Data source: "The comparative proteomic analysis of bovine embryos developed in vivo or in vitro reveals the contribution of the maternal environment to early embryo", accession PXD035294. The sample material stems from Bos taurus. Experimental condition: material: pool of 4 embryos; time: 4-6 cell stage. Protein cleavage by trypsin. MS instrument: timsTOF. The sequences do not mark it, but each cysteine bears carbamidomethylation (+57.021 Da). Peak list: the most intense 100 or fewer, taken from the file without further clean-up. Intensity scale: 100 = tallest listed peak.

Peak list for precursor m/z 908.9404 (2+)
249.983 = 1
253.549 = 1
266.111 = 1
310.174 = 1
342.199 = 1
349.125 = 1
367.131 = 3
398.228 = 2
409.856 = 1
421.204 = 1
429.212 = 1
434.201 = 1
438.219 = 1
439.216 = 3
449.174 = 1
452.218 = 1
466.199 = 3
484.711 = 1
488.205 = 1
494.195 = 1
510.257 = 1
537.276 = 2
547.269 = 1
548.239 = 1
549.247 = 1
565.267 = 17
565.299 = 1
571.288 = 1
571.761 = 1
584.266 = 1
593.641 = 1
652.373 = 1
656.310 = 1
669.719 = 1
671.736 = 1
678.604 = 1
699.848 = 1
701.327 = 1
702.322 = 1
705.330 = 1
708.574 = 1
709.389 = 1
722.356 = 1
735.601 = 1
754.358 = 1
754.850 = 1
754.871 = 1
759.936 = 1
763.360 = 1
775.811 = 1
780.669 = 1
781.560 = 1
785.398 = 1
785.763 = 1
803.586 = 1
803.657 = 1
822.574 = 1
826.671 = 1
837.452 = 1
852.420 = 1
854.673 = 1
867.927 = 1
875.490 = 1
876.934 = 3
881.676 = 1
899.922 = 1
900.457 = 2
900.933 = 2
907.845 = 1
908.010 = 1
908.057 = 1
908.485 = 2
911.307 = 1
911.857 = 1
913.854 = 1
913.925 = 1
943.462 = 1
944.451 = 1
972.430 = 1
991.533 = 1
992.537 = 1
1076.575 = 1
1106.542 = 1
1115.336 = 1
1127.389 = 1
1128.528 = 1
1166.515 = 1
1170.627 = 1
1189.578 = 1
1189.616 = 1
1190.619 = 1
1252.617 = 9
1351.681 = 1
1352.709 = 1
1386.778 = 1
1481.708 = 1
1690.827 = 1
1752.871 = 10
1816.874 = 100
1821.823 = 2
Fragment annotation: [(310.174, "y2 +YK"), (439.216, "y3 +E"), (1252.617, "y11"), (1351.681, "y12 +V"), (367.131, "b3 +HND"), (466.199, "b4 +V"), (565.267, "b5 +V"), (763.360, "b7 +PT"), (1166.515, "b11"), (754.358, "b14++ +VIE"), (421.204, "y3-H2O"), (349.125, "b3-H2O"), (449.174, "b4-NH3"), (548.239, "b5-NH3"), (537.276, "a5"), (876.934, "p-CH4SO++"), (899.922, "p-H2O++"), (1816.874, "p"), (342.199, "internal VIE"), (549.247, "b5-NH3 13C")]
What it could be: {"HNDVVPTM(+15.99)AQGVIEYK": 0.70, "HNDVVPTM(+15.99)AQGVLEYK": 0.20}